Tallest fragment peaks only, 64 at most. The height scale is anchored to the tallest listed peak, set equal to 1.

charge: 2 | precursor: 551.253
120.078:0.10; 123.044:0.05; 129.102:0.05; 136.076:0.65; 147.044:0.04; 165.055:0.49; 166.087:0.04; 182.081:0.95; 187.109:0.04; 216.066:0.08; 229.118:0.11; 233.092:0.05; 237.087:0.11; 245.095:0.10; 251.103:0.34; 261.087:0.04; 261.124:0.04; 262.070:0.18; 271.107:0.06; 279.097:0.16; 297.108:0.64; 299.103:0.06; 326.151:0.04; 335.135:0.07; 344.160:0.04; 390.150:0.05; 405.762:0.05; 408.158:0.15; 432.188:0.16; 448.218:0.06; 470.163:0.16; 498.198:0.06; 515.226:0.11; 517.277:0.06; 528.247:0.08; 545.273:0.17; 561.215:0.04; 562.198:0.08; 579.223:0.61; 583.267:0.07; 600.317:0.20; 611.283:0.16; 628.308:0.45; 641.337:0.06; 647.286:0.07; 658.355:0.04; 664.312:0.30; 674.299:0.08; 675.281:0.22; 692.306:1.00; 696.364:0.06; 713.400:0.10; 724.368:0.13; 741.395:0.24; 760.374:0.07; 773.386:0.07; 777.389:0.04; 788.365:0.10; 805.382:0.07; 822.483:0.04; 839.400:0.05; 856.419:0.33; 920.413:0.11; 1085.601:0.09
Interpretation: M[Oxidation]PYGNLLDY
ID confidence: almost certain
Monoisotopic mass: 1100.4848 Da; Cleavages seen: 6 of 8; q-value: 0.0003; From protein: Tyrosine-protein kinase ABL2 (ABL2, P42684); Position in protein: 364-372; Observed mass: 1100.491 Da; Order not shown by the fragments: M1-P2, G4-N5
Fragment matches:
120.078:0.10 "unassigned"; 123.044:0.05 "unassigned"; 129.102:0.05 "unassigned"; 136.076:0.65 "imm(Y)"; 147.044:0.04 "unassigned"; 165.055:0.49 "unassigned"; 166.087:0.04 "unassigned"; 182.081:0.95 "y1"; 187.109:0.04 "unassigned"; 216.066:0.08 "unassigned"; 229.118:0.11 "int LD"; 233.092:0.05 "unassigned"; 237.087:0.11 "unassigned"; 245.095:0.10 "b2"; 251.103:0.34 "unassigned"; 261.087:0.04 "unassigned"; 261.124:0.04 "int PY"; 262.070:0.18 "unassigned"; 271.107:0.06 "unassigned"; 279.097:0.16 "y2-H2O"; 297.108:0.64 "y2"; 299.103:0.06 "unassigned"; 326.151:0.04 "unassigned"; 335.135:0.07 "int YGN"; 344.160:0.04 "b3-CH4SO"; 390.150:0.05 "b3-H2O"; 405.762:0.05 "unassigned"; 408.158:0.15 "b3"; 432.188:0.16 "int PYGN"; 448.218:0.06 "int YGNL"; 470.163:0.16 "unassigned"; 498.198:0.06 "unassigned"; 515.226:0.11 "b5-CH4SO"; 517.277:0.06 "unassigned"; 528.247:0.08 "unassigned"; 545.273:0.17 "int PYGNL"; 561.215:0.04 "b5-H2O"; 562.198:0.08 "b5-NH3"; 579.223:0.61 "b5"; 583.267:0.07 "unassigned"; 600.317:0.20 "unassigned"; 611.283:0.16 "unassigned"; 628.308:0.45 "b6-CH4SO"; 641.337:0.06 "unassigned"; 647.286:0.07 "unassigned"; 658.355:0.04 "int PYGNLL"; 664.312:0.30 "a6"; 674.299:0.08 "b6-H2O"; 675.281:0.22 "b6-NH3"; 692.306:1.00 "b6"; 696.364:0.06 "unassigned"; 713.400:0.10 "unassigned"; 724.368:0.13 "unassigned"; 741.395:0.24 "b7-CH4SO"; 760.374:0.07 "unassigned"; 773.386:0.07 "unassigned"; 777.389:0.04 "unassigned"; 788.365:0.10 "b7-NH3"; 805.382:0.07 "unassigned"; 822.483:0.04 "unassigned"; 839.400:0.05 "y7-H2O"; 856.419:0.33 "b8-CH4SO"; 920.413:0.11 "b8"; 1085.601:0.09 "unassigned"

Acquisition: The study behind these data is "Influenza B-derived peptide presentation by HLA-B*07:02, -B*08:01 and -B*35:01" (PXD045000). Sample: Homo sapiens. Sample details: strain: C1R.B*35:01; material: B-lymphoblastoid cells; genotype: transfected with HLA-B*35:01; treatment: uninfected; extract: HLA class I peptides immunopurified with W6/32 antibody; fraction: pool 8. Keep in mind that nobody digested this sample with a protease before measuring it. The spectra were recorded on Q Exactive.